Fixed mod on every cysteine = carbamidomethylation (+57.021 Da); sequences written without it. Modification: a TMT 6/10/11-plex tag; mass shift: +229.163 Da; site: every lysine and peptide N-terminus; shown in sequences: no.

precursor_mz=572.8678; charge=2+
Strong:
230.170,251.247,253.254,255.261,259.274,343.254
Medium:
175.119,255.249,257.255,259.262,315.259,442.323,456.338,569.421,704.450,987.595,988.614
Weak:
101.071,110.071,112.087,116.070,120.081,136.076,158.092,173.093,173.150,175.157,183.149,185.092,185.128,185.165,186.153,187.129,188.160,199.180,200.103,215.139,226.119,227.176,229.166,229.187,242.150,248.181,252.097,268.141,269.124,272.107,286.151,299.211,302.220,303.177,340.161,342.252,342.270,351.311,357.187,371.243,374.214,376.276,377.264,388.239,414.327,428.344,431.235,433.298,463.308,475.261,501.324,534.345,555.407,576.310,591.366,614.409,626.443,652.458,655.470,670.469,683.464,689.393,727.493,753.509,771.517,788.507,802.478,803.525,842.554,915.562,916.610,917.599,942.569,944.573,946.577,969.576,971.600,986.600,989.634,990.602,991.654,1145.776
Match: LILTTAQR (confidence 99%)
Mods: only the fixed ones | Elemental formula: C48[13C]4H94N13[15N]O14 | Mass error: +2.8 ppm | Explained intensity: 26% | Backbone bonds with an ion: 7 of 7 | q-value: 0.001 | Taxon: Mytilus galloprovincialis | Order not fixed by the main ion series: none
Interpreted peaks: cleaved tag = 230.170, b1+ = 343.254, a1+ = 315.259, y1+ = 175.119, b2+ = 456.338, b3+ = 569.421, b4+ = 670.469, y6+ = 689.393, y7+ = 802.478, y2-NH3+ = 286.151, b5+ = 771.517, y1-NH3+ = 158.092, b4-H2O+ = 652.458, y3-NH3+ = 357.187, y5+ = 576.310, b5-H2O+ = 753.509, a2+ = 428.344, immonium Q = 101.071, immonium R-NH3 = 112.087, y4+ = 475.261, y3+ = 374.214, b6+ = 842.554, y2+ = 303.177

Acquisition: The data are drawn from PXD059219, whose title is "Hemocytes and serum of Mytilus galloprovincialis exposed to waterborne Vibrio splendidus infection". Biological source: Mytilus galloprovincialis. Conditions of this sample: run type: fraction series; material: hemocytes; tmt mix: 5 control and 5 Vibrio splendidus infected pools; fraction: high pH fraction 8. Proteolysis: trypsin. Note that the instrument was LTQ Orbitrap Elite.